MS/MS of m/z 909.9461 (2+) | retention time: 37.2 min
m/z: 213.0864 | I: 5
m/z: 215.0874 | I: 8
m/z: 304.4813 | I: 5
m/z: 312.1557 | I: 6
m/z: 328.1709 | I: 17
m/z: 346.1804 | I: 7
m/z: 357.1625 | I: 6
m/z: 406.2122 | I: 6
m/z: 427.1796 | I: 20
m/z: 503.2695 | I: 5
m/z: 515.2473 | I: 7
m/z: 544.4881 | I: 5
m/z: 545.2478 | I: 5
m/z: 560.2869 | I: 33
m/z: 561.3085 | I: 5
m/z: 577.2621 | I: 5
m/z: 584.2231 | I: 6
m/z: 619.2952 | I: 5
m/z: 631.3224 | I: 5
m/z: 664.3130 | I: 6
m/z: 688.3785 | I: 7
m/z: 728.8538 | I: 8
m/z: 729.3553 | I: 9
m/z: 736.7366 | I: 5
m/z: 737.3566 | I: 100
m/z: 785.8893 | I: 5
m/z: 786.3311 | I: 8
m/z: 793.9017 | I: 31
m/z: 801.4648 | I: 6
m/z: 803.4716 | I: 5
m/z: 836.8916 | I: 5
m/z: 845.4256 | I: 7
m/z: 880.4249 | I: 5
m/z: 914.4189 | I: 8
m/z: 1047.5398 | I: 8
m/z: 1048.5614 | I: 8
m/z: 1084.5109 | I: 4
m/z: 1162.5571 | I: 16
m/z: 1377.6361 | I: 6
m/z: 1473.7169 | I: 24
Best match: MTLPDVDMDLKGPQMK, probability 0.99
Modified residues: none; Theoretical neutral mass: 1817.8726 Da; Mass error: +2.8 ppm; Share of listed intensity explained: 75%; Neutral mass: 1817.878 Da
Assigned peaks:
m/z 213.0864: int PD
m/z 215.0874: b2-H2O
m/z 312.1557: int PDV
m/z 328.1709: b3-H2O
m/z 346.1804: b3
m/z 357.1625: int PQM
m/z 406.2122: y3
m/z 427.1796: int PDVD
m/z 503.2695: y4
m/z 560.2869: y5
m/z 631.3224: y11++
m/z 688.3785: y6
m/z 728.8538: y13-NH3++
m/z 729.3553: y13-NH3++ isotope
m/z 737.3566: y13++
m/z 793.9017: y14++
m/z 801.4648: y7
m/z 836.8916: b15++
m/z 1047.5398: y9
m/z 1162.5571: y10
m/z 1473.7169: y13

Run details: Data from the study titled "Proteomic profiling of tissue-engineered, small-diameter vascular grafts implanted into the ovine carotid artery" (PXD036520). The sample derives from Ovis aries. Proteomic profiling of biodegradable small-diameter tissue-engineered vascular grafts explanted from the sheep carotid artery after long-term implantation, to find molecular signatures of graft remodelling or failure. Grafts are compared with intact contralateral carotid arteries from the same animals. The proteins were cleaved with trypsin. The mass spectrometer used for acquisition was timsTOF Pro.